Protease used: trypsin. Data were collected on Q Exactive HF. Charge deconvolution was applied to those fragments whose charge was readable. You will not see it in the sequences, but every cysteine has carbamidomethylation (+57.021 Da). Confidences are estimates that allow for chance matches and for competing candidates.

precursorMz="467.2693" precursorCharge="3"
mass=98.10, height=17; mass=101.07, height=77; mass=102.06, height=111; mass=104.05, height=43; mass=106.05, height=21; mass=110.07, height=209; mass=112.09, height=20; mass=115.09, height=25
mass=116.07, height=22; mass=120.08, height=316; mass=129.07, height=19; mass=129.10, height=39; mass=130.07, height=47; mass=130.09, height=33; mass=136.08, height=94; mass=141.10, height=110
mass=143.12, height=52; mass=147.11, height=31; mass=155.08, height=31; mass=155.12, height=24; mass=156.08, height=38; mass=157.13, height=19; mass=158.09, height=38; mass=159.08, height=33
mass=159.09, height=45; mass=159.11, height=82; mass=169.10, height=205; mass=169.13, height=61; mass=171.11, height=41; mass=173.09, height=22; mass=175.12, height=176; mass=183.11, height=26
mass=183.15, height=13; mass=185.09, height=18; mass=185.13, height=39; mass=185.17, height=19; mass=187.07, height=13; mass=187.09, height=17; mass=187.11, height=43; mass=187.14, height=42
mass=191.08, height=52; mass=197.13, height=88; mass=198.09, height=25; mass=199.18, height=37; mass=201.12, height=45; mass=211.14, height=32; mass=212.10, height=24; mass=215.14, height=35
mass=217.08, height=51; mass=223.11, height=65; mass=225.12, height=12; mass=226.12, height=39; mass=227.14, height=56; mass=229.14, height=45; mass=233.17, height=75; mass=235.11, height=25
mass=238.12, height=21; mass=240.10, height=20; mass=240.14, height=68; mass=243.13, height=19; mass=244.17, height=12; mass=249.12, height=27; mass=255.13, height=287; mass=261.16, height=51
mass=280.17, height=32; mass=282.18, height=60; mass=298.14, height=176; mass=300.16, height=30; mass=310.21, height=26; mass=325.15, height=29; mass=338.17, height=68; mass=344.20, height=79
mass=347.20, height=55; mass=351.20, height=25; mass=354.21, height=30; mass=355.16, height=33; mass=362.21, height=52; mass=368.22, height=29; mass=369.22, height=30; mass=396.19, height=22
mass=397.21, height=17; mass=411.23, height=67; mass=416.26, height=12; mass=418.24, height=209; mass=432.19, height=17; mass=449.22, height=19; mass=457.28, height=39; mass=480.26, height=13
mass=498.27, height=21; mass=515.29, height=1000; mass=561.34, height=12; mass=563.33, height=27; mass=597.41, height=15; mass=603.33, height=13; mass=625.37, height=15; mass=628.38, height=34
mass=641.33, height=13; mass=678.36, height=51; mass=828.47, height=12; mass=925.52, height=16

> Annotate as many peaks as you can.
imm(E): 102.06
imm(R-NH3): 112.09
imm(F): 120.08
y1-NH3: 158.09
y1: 175.12
a2: 233.17
internal-PAA: 240.14
b2: 261.16
internal-LPA: 282.18
internal-PAE: 298.14
b3-H2O: 344.20
y3: 347.20
b3: 362.21
internal-LPAE: 411.23
y4: 418.24
b4-H2O: 457.28
y5-NH3: 498.27
y5: 515.29
b6-H2O: 625.37
y6: 628.38
y8: 828.47
y9: 925.52

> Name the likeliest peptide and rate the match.
LFTLPAELPAATR - almost certain

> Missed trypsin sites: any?
Zero missed sites.

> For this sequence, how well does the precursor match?
The computed m/z is 467.2696; the error is therefore -0.7 ppm.

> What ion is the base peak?
You are looking at y5 at m/z 515.29, which corresponds to the last 5 residues (PAATR), charge 1+.

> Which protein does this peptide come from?
2-dehydro-3-deoxygluconokinase (kdgK4, A0ABY3ZB61), residues 112 to 124.